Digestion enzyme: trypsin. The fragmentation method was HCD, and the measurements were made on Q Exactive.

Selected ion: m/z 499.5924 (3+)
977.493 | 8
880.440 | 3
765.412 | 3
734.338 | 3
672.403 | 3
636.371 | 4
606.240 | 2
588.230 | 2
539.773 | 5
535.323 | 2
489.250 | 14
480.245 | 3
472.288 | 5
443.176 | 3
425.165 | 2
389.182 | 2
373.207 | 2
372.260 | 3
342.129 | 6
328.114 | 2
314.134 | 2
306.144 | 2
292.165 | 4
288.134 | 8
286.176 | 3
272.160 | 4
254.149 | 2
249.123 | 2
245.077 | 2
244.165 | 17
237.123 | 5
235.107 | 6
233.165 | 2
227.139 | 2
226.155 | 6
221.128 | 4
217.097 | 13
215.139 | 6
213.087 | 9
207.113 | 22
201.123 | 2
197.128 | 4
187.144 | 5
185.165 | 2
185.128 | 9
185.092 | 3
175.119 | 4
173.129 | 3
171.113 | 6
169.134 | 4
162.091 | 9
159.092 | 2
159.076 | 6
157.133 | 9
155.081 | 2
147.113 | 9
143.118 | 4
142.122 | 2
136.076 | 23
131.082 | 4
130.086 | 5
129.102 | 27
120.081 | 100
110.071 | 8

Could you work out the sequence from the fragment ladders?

A neutral mass of 1495.755 Da follows from the precursor at m/z 499.5924 with charge 3+.

y ions read from the C-terminal end; the starting point is water plus a proton (19.018):
y1 147.113: +128.095 = K
y2 244.165: +97.052 = P
y3 372.260: +128.095 = K
y4 535.323: +163.063 = Y
y5 636.371: +101.048 = T
y6 765.412: +129.041 = E
y7 880.440: +115.028 = D
y8 977.493: +97.053 = P
Interval from the last y ion to the full peptide (MH+): 519.27 = unidentified residues

We read the b series from the N-terminus, starting from a proton (1.007):
b2 235.107: +234.100 = possibly A + Y, or F + S, or H + P (order not shown)
b3 306.144: +71.037 = A

From b 306.144, y 977.493 and the neutral mass: 214.13 = possibly L/I + T (order not shown)

These steps get as far as <gap 234.100>A<gap 214.13>PDETYKPK, leaving the gaps open.

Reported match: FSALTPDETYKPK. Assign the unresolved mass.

The gap of 234.100 is FS, calculated 234.100.
The gap of 214.13 is LT, calculated 214.132.
Peptide mass: 1495.756 Da (calculated).

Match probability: 99%
Annotation: y1 = 147.113, y2 = 244.165, y3 = 372.260, y4 = 535.323, y5 = 636.371, y6 = 765.412, y7 = 880.440, y8 = 977.493, y8++ = 489.250, y9++ = 539.773, b2 = 235.107, b3 = 306.144, y1-H2O = 129.102, y1-NH3 = 130.086, y2-H2O = 226.155, y2-NH3 = 227.139, y8-H2O++ = 480.245, b2-H2O = 217.097, b3-H2O = 288.134, a2 = 207.113, SA-CO internal = 131.082, AL-CO internal = 157.133, SA internal = 159.076, PD-CO internal = 185.092, AL internal = 185.128, LT-CO internal = 187.144, LT-H2O internal = 197.128, PD internal = 213.087, LT internal = 215.139, DE internal = 245.077, SAL-H2O internal = 254.149, SAL internal = 272.160, ALT internal = 286.176, YK internal = 292.165, TPD internal = 314.134, PDE internal = 342.129, SALT internal = 373.207, TPDE internal = 443.176, PDETY internal = 606.240, PDETYK internal = 734.338, immonium F = 120.081, immonium Y = 136.076